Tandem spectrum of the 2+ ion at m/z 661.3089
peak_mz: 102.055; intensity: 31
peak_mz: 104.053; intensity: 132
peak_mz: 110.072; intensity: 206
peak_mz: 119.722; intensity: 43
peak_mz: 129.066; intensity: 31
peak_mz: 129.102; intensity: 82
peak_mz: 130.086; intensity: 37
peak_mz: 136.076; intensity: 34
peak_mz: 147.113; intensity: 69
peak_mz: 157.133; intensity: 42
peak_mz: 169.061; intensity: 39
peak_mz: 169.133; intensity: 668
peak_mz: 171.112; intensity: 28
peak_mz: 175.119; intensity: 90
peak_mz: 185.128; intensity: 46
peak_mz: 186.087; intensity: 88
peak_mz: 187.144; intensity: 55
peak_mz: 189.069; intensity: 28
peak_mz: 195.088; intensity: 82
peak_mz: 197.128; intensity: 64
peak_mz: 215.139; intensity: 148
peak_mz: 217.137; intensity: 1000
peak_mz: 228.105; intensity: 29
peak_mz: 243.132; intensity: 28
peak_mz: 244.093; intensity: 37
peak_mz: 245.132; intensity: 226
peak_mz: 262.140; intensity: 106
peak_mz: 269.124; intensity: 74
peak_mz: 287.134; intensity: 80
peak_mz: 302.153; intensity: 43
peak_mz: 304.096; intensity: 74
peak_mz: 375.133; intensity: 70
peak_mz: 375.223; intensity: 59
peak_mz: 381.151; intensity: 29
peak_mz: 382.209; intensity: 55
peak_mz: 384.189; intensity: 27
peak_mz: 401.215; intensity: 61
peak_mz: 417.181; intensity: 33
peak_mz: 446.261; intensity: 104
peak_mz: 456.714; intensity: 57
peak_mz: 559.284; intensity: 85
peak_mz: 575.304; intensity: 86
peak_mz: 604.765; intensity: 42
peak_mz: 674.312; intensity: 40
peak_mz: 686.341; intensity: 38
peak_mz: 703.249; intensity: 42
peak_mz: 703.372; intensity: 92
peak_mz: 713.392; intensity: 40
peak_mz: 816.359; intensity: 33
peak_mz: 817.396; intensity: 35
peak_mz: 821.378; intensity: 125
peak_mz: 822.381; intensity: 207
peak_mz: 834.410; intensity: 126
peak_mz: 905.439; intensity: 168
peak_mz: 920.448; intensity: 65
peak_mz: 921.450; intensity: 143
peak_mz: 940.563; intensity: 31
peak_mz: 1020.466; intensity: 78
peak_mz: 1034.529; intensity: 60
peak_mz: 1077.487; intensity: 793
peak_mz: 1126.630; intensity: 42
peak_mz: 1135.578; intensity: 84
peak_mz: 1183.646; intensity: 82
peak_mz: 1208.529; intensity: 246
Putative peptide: IMGDAMQEAIDK
Probability correct: 99%
Not ruled out: nothing close
Chemical formula: C54H92N14O20S2
Calculated monoisotopic mass: 1320.6054 Da
Matched intensity: 54%
Bonds covered: 10 of 11
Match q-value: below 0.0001
Source protein: Trigger factor (tig, A1B0F4)
Location: 62-73
Protein's organism: Paracoccus denitrificans
Observed mass: 1320.603 Da
Residues whose order the peaks leave open: M6-Q7
Assigned peaks:
147.113: y1
262.140: y2
375.223: y3
446.261: y4
575.304: y5
834.410: y7
905.439: y8
1020.466: y9
1077.487: y10
1208.529: y11
604.765: y11²⁺
245.132: b2
302.153: b3
417.181: b4
129.102: y1-H2O
130.086: y1-NH3
686.341: y6-NH3
217.137: a2
157.133: int AI-CO
185.128: int AI
189.069: int MG
244.093: int GDA
304.096: int MGD
375.133: int MGDA
102.055: imm. E
104.053: imm. M

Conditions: Species of origin: Paracoccus denitrificans SD1. Enzyme used for proteolysis: trypsin. Note that the data were acquired on Orbitrap Exploris 480 with HCD fragmentation.